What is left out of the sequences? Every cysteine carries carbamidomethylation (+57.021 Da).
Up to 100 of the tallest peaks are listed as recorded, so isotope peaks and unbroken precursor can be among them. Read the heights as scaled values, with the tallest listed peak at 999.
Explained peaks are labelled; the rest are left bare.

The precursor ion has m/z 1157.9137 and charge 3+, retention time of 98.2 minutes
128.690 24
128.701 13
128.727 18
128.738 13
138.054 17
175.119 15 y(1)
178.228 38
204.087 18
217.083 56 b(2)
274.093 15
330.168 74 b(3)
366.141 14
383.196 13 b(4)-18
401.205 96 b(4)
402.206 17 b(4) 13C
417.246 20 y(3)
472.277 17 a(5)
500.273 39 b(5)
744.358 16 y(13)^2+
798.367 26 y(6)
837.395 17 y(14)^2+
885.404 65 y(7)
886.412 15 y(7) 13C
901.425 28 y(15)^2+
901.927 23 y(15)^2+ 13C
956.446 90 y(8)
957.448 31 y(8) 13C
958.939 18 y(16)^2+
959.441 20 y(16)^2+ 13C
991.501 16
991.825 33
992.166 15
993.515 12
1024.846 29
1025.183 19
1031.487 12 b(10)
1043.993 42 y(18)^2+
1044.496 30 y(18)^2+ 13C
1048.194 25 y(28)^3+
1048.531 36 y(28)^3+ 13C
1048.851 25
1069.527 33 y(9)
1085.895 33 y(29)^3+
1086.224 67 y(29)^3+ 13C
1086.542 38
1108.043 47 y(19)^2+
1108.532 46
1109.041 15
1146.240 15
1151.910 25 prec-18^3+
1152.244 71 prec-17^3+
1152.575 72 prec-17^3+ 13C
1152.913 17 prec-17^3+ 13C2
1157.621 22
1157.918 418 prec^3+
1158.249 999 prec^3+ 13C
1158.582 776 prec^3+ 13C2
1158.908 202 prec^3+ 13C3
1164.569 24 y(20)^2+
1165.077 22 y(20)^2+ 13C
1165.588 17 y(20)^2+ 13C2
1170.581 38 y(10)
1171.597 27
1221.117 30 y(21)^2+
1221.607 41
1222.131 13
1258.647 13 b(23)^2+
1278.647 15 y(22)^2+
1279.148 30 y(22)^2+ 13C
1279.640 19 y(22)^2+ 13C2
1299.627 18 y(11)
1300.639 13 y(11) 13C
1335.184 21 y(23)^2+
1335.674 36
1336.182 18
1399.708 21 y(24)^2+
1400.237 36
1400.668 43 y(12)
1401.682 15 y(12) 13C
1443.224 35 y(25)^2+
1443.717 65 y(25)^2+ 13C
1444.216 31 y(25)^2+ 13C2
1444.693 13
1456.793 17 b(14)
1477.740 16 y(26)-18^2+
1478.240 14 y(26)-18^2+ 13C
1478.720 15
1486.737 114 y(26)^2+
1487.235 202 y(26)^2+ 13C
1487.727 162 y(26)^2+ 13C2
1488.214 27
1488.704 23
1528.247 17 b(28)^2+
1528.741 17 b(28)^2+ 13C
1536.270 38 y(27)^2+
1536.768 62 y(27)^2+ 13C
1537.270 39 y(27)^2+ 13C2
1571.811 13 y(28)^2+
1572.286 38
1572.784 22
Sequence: SELAVSSELDLLKAVDQWSTETIASHEDIER, probability 99%
Chemical formula: C149H239N39O56 | Theoretical neutral mass: 3470.7053 Da | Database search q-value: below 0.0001 | Protein match: Galectin-3-binding protein (Lgals3bp, Q07797) | Organism: Mus musculus | Precursor neutral mass: 3470.719 Da | Stretches of unproven order: S1-E2, H26-D28, I29-E30

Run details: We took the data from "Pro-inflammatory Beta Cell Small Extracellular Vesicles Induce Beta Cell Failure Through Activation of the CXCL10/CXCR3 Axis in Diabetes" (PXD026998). The sample was taken from Mus musculus. Sample details: strain: MIN6; material: small extracellular vesicles from beta cells; treatment: pro-inflammatory cytokines. Digestion was done with trypsin. The instrument in this experiment was Orbitrap Fusion Lumos; ions were fragmented by HCD.